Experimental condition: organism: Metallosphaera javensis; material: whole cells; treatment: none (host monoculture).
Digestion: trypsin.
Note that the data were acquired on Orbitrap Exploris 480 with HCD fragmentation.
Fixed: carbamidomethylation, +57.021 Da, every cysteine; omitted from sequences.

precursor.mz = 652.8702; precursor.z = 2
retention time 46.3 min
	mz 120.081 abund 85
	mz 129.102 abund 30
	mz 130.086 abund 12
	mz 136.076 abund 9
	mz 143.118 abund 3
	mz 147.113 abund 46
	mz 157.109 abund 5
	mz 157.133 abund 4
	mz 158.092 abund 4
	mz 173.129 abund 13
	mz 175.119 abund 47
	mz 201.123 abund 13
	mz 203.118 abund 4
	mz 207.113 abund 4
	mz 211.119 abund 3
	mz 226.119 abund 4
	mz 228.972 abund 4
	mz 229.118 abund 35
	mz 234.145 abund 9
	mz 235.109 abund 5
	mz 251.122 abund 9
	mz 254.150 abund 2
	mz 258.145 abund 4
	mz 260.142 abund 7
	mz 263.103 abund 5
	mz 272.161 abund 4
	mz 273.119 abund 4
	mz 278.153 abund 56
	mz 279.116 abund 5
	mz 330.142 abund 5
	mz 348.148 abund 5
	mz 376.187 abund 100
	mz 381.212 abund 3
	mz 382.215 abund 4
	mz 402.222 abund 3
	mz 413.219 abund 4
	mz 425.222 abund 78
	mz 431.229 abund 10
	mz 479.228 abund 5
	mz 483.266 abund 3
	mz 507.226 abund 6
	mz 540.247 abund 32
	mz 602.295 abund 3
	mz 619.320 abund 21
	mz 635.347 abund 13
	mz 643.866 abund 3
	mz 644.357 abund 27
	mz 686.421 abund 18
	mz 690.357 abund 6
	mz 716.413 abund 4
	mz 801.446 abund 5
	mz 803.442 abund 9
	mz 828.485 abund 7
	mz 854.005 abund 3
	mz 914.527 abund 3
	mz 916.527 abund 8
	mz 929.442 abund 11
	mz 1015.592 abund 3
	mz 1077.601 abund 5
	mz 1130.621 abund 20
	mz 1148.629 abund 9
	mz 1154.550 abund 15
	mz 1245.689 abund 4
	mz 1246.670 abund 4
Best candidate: RAYLN[Deamidated]AILVDR (0.99)
PTMs: deamidation on N5
Formula: C58H97N17O17
Error: +0.8 ppm
Cleavages seen: 10 of 10
Peaks accounted for:
- 175.119: y1
- 686.421: y6
- 801.446: y7
- 914.527: y8
- 1077.601: y9
- 1148.629: y10
- 619.320: b5
- 690.357: b6
- 803.442: b7
- 402.222: b7^2+
- 916.527: b8
- 1015.592: b9
- 1130.621: b10
- 157.109: y1-H2O
- 158.092: y1-NH3
- 273.119: y2-NH3
- 211.119: b2-NH3
- 602.295: b5-NH3
- 643.866: precursor-H2O^2+
- 644.357: precursor-NH3^2+
- 136.076: Y immonium